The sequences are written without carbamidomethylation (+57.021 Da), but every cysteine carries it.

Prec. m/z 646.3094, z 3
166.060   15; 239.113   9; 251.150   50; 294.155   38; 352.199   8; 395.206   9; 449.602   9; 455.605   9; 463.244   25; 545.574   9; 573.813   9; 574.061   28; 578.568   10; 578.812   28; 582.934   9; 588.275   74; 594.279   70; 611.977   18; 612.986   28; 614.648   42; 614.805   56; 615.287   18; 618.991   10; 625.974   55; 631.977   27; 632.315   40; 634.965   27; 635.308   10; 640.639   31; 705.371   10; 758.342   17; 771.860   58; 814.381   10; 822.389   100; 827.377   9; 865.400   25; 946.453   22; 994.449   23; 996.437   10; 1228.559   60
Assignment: (carb)-IHTGEKPHECLECRK
Assignment confidence: very strong
Formula: C79H129N27O26S2
Intensity explained: 40%
Bonds covered: 8 of 14
Species: Homo sapiens
Measured neutral mass: 1935.906 Da
What each peak is: b2 294.155 | b3 395.206 | y3 463.244 | y14+++ 594.279 | prec-NH3+++ 640.639 | y5 705.371 | y12++ 771.860 | y13++ 822.389 | y6 865.400 | y7 994.449 | y9 1228.559

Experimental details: The analysed material came from Homo sapiens. Experimental condition: strain: U2OS; treatment: untreated; time: 0 h; extract: His10-SUMO-2 conjugate purification (denaturing). The proteins underwent trypsin digestion. Note that fragmentation was by HCD.